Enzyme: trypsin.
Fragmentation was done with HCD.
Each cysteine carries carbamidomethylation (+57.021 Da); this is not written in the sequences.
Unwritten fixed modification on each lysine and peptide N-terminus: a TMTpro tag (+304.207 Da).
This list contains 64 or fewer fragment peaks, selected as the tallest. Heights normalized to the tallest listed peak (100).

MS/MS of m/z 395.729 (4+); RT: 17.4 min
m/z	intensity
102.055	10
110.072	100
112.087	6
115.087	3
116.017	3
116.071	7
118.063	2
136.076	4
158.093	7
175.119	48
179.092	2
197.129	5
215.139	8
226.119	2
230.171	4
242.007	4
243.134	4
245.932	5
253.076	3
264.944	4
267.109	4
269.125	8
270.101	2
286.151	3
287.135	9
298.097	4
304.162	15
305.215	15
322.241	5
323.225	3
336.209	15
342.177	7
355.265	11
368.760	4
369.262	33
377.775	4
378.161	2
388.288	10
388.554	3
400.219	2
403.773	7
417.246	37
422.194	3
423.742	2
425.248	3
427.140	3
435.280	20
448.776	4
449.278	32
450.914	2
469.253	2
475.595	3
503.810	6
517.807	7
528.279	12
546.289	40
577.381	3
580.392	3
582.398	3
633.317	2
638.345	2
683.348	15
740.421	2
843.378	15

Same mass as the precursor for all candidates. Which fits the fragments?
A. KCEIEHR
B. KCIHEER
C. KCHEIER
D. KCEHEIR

Candidate C. The b and y ions that match come to 7 for A, 8 for B, 12 for C and 9 for D.

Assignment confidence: firm, 99%
Ion assignments: 175.119 -> y1 +R, 304.162 -> y2 +E, 417.246 -> y3 +I, 546.289 -> y4 +E, 683.348 -> y5 +H, 342.177 -> y5++, 843.378 -> y6 +C, 422.194 -> y6++, 369.262 -> b1++ +K, 449.278 -> b2++ +C, 517.807 -> b3++ +H, 388.554 -> b4+++ +E, 158.093 -> y1-NH3, 286.151 -> y2-H2O, 287.135 -> y2-NH3, 400.219 -> y3-NH3, 528.279 -> y4-H2O, 215.139 -> int(EI-CO), 243.134 -> int(EI), 267.109 -> int(HE), 270.101 -> int(CH-CO), 298.097 -> int(CH), 427.140 -> int(CHE), 102.055 -> imm. E, 110.072 -> imm. H, 112.087 -> imm. R-NH3, 305.215 -> whole tag